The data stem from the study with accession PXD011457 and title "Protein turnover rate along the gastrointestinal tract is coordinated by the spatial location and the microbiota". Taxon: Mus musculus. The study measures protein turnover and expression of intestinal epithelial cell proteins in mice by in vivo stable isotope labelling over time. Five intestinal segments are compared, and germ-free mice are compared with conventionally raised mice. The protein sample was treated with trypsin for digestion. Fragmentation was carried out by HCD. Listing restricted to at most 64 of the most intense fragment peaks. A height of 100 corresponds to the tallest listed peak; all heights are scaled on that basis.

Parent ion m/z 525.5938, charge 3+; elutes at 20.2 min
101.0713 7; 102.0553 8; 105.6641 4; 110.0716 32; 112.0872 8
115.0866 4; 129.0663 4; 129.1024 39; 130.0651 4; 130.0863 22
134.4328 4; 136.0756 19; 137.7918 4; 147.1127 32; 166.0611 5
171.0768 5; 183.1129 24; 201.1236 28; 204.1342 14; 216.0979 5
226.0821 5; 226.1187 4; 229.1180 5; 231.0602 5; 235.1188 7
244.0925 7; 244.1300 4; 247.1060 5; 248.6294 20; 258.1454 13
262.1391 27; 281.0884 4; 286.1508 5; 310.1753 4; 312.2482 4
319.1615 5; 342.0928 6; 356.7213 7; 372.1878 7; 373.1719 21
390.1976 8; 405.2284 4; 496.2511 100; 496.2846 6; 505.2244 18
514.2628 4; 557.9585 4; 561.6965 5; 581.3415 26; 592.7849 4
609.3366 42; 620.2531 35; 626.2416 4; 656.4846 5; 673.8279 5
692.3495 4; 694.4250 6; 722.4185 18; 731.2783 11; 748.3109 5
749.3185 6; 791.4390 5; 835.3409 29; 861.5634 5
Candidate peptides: {"EVERLLSQDDQDK": "99%"}
Modified residues: none | Monoisotopic mass: 1573.7584 Da | Precursor error: +0.8 ppm | Protein match: Ankyrin repeat domain-containing protein 27 (Ankrd27, Q3UMR0) | Protein positions: 412-424 | Taxon: Mus musculus | Order taken from the database: E1-V2, E3-R4
Fragment annotation: 147.1127 (y1), 262.1391 (y2), 390.1976 (y3), 505.2244 (y4), 620.2531 (y5), 748.3109 (y6), 835.3409 (y7), 673.8279 (y11++), 229.1180 (b2), 514.2628 (b4), 129.1024 (y1-H2O), 130.0863 (y1-NH3), 244.1300 (y2-H2O), 372.1878 (y3-H2O), 373.1719 (y3-NH3), 731.2783 (y6-NH3), 496.2511 (b4-H2O), 248.6294 (b4-H2O++), 609.3366 (b5-H2O), 722.4185 (b6-H2O), 405.2284 (b7-H2O++), 102.0553 (a1), 201.1236 (a2), 216.0979 (internal-SQ), 231.0602 (internal-DD), 244.0925 (internal-QD), 286.1508 (internal-ER), 101.0713 (immonium Q), 112.0872 (immonium R-NH3)